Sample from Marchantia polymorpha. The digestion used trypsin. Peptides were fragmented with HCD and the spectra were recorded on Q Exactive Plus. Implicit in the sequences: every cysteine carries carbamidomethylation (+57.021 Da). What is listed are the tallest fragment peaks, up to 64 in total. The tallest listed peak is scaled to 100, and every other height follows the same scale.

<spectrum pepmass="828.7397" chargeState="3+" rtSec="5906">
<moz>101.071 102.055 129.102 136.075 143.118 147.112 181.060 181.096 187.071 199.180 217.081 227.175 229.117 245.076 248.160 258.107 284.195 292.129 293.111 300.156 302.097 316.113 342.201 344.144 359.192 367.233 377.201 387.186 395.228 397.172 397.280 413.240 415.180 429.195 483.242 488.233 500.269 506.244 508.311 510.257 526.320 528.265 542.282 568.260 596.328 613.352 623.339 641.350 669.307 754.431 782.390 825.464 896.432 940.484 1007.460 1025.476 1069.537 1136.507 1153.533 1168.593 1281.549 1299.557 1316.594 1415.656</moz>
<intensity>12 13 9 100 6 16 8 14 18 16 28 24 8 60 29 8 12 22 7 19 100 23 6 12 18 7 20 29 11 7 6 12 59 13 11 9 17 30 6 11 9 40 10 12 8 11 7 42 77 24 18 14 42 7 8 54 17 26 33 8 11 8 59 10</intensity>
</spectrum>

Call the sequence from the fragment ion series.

The neutral mass of the precursor (m/z 828.7397, 3+) is 2483.197 Da.

y ions: C-terminus first, starting mass water plus a proton (19.018):
y1 147.112: +128.094 = K
y2 248.160: +101.048 = T
y3 377.201: +129.041 = E
y4 506.244: +129.043 = E
y5 669.307: +163.063 = Y
y6 782.390: +113.083 = L/I
y7 896.432: +114.042 = N
y8 1025.476: +129.044 = E
y9 1153.533: +128.057 = Q
y10 1316.594: +163.061 = Y
y11 1415.656: +99.062 = V
MH+ minus the last y ion: 1068.55 = unidentified residues

b-ion series, N-terminus onward, starting at 1.007 (a proton):
b2 245.076: +244.069 = perhaps D + E, or M(+15.99) + P (order unknown)
b3 302.097: +57.021 = G
b4 415.180: +113.083 = L/I
b5 528.265: +113.085 = L/I
b6 641.350: +113.085 = L/I
b7 754.431: +113.081 = L/I
b8 825.464: +71.033 = A
b10 1069.537: +244.073 = perhaps D + E, or M(+15.99) + P (order unknown)

Together the steps give (244.069 Da)GLLLLA(244.073 Da)VYQENLYEETK, with each open stretch written as its mass. Any L could be I.

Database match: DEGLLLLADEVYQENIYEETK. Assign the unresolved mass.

The gap of 244.069 is DE, calculated 244.070.
The gap of 244.073 is DE, calculated 244.070.
The whole peptide comes to 2483.196 Da, against 2483.197 measured.

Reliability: very high, 99%
Fragment assignments: y1 147.112; y2 248.160; y3 377.201; y4 506.244; y5 669.307; y6 782.390; y7 896.432; y8 1025.476; y9 1153.533; y10 1316.594; y11 1415.656; b2 245.076; b3 302.097; b4 415.180; b5 528.265; b6 641.350; b7 754.431; b8 825.464; b10 1069.537; y1-18 129.102; y3-18 359.192; y4-18 488.233; y8-18 1007.460; y9-17 1136.507; y9-18^2 568.260; y10-17 1299.557; b4-18 397.172; b5-18 510.257; b6-18 623.339; a2 217.081; a4 387.186; a5 500.269; a6 613.352; int. EG 187.071; int. LL-28 199.180; int. LL 227.175; int. EV 229.117; int. QE 258.107; int. GLL 284.195; int. YQ 292.129; int. YE 293.111; int. EGL 300.156; int. ADE 316.113; int. DEV 344.144; int. GLLL 397.280; int. EGLL 413.240; int. LADE 429.195; Q immonium 101.071; E immonium 102.055; Y immonium 136.075